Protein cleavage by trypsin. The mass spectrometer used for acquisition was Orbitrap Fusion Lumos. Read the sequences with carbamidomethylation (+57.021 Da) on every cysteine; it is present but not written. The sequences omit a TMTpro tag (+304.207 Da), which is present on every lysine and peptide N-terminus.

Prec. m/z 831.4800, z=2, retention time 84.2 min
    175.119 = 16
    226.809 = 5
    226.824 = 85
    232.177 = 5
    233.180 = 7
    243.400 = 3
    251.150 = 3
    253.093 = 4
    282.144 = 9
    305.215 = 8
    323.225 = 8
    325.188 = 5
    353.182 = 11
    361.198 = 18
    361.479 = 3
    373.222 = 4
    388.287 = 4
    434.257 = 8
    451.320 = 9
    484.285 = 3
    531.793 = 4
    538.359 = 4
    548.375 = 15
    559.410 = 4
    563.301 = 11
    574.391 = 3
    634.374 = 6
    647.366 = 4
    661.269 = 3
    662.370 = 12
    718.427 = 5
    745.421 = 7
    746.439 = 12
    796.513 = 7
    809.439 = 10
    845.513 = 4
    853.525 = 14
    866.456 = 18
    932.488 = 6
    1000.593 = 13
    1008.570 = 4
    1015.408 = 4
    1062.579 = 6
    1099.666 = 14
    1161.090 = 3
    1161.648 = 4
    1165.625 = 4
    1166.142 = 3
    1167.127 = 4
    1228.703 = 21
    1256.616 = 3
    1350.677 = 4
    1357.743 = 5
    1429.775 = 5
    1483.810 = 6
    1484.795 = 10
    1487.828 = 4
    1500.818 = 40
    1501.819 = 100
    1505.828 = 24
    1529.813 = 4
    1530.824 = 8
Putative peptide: EEVFGPVVNLVR
Conf.: 99%
PTMs: only the fixed ones | Elemental formula: C70[13C]7H125N17[15N]2O21 | Matched intensity: 25% | Cleavages seen: 8 of 11 | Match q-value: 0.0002 | Measured neutral mass: 1660.945 Da
Assigned peaks:
y1 175.119
tag ion 305.215
b1 434.257
y4-NH3 484.285
b2 563.301
a3 634.374
b3 662.370
b4 809.439
y8 853.525
b5 866.456
y9 1000.593
b7 1062.579
y10 1099.666
b8 1161.648
y11 1228.703
b11 1487.828